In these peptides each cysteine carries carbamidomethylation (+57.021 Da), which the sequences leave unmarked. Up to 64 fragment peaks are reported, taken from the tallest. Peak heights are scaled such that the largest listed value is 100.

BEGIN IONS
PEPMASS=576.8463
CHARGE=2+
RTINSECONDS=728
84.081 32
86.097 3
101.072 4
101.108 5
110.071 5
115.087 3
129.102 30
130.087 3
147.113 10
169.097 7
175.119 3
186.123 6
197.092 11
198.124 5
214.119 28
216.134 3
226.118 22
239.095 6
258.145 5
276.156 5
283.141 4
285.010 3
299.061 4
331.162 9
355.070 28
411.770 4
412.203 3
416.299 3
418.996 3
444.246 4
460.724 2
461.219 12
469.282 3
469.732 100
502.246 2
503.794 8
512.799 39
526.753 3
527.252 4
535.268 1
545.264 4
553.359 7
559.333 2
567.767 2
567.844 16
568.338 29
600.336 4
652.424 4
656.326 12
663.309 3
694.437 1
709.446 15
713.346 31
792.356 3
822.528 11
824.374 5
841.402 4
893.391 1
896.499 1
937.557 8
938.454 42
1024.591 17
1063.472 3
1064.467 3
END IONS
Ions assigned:
| m/z | ion |
|---|---|
| 84.081 | imm(K-NH3) |
| 86.097 | imm(L/I) |
| 101.108 | a1 |
| 110.071 | imm(H) |
| 129.102 | y1-H2O |
| 130.087 | y1-NH3 |
| 147.113 | y1 |
| 198.124 | b2-H2O |
| 216.134 | b2 |
| 331.162 | b3 |
| 411.770 | y7²⁺ |
| 416.299 | y3 |
| 444.246 | b4 |
| 469.282 | y8²⁺ |
| 503.794 | b9²⁺ |
| 512.799 | y9²⁺ |
| 553.359 | y4 |
| 567.844 | parent-H2O²⁺ |
| 568.338 | parent-NH3²⁺ |
| 600.336 | b6 |
| 652.424 | y5 |
| 709.446 | y6 |
| 822.528 | y7 |
| 937.557 | y8 |
| 1024.591 | y9 |
Best hit: KSDLGVHLRK, probability 99%
Calculated mass: 1151.6775 Da
Neutral mass: 1151.678 Da
Residues whose order the peaks leave open: L8-R9

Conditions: The sample was sourced from Homo sapiens. Recorded for this sample: strain: U2OS; treatment: hydroxyurea; time: 2 h; extract: His10-SUMO-2 conjugate purification (denaturing). Protein digestion was performed with trypsin. Spectra were acquired by HCD fragmentation.